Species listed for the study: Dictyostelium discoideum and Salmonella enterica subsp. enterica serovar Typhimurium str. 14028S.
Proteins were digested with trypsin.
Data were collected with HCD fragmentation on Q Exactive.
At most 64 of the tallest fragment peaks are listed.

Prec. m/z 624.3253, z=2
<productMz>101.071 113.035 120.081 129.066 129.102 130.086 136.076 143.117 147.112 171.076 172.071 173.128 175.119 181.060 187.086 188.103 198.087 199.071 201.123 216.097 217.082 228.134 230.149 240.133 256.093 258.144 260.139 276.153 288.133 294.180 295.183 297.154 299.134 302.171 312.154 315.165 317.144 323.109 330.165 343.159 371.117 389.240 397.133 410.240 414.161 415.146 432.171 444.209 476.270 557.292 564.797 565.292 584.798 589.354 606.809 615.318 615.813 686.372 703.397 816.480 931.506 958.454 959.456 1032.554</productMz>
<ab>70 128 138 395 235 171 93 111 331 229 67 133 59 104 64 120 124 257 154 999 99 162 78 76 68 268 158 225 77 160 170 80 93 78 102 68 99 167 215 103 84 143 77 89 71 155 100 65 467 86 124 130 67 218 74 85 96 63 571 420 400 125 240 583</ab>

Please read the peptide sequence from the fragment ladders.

The precursor, m/z 624.3253 with charge state 2+, has neutral mass 1246.636 Da.

From the C-terminus, the y series, with water plus one proton (19.018) as its origin:
y1 147.112: +128.094 = K
y2 276.153: +129.041 = E
y3 389.240: +113.087 = L/I
y4 476.270: +87.030 = S
y5 589.354: +113.084 = L/I
y6 703.397: +114.043 = N
y7 816.480: +113.083 = L/I
y8 931.506: +115.026 = D
y9 1032.554: +101.048 = T
Subtract the last y ion from the whole peptide (MH+): 215.09 = tentatively N + T, or Q + S, order unknown

Reading the b ions from the N-terminus, with a proton (1.007) as the start:
b2 216.097: +215.090 = tentatively N + T, or Q + S, order unknown
b3 317.144: +101.047 = T
b4 432.171: +115.027 = D

That gives (215.090 Da)TDLNLSLEK; these steps do not settle the rest. L is written for L/I.

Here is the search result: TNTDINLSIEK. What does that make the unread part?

The gap of 215.090 is TN, calculated 215.091.
The whole peptide comes to 1246.640 Da, against 1246.636 measured.

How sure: 99%
Matched peaks:
129.102 → y1-18
130.086 → y1-17
147.112 → y1
173.128 → internal LS-28
188.103 → a2
198.087 → b2-18
199.071 → b2-17
201.123 → internal LS
216.097 → b2
217.082 → internal TD
228.134 → internal IN
258.144 → y2-18
276.153 → y2
295.183 → y5^2
297.154 → internal NLS-18
299.134 → b3-18
312.154 → internal TDI-18
315.165 → internal NLS
317.144 → b3
330.165 → internal TDI
343.159 → internal DIN
389.240 → y3
414.161 → b4-18
415.146 → b4-17
432.171 → b4
444.209 → internal NTDI
476.270 → y4
564.797 → y10-18^2
565.292 → y10-17^2
589.354 → y5
615.318 → parent-18^2
615.813 → parent-17^2
686.372 → y6-17
703.397 → y6
816.480 → y7
931.506 → y8
1032.554 → y9